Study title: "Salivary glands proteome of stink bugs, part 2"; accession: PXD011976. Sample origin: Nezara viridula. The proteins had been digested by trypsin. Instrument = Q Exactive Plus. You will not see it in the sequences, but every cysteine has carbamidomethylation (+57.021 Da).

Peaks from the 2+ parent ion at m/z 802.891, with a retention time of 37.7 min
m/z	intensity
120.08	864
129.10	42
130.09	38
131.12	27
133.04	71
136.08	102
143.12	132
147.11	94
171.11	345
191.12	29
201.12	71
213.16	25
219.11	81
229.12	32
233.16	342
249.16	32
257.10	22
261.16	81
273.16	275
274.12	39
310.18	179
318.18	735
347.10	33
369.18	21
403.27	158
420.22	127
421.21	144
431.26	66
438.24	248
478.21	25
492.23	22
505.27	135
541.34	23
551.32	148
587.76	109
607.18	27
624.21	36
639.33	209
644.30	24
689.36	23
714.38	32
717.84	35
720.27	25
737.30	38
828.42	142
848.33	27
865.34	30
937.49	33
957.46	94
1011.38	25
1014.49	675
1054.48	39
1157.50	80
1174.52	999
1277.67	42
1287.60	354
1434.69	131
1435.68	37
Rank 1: VAFICGENYIQYK
Probability: 0.99
Molecular formula: C74H109N17O21S | Calculated mass: 1603.7705 Da | Share of listed intensity explained: 82% | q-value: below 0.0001 | From protein: Very long-chain fatty acid transport protein (NEZAVI_LOCUS4700, A0A9P0EFR6) | Protein positions: 82-94 | Residues whose order the peaks leave open: V1-A2
Fragment matches:
- 120.08: imm F
- 129.10: y1-H2O
- 130.09: y1-NH3
- 133.04: imm C(cam)
- 136.08: imm Y
- 143.12: a2
- 147.11: y1
- 171.11: b2
- 191.12: int. AF-CO
- 219.11: int. AF
- 233.16: int. FI-CO
- 261.16: int. FI
- 274.12: int. IC
- 310.18: y2
- 318.18: b3
- 347.10: int. CGE
- 403.27: a4
- 420.22: y3-H2O
- 421.21: y3-NH3
- 431.26: b4
- 438.24: y3
- 478.21: int. FICG
- 551.32: y4
- 587.76: y9++
- 644.30: y10++
- 714.38: y5
- 717.84: y11++
- 828.42: y6
- 957.46: y7
- 1014.49: y8
- 1174.52: y9
- 1287.60: y10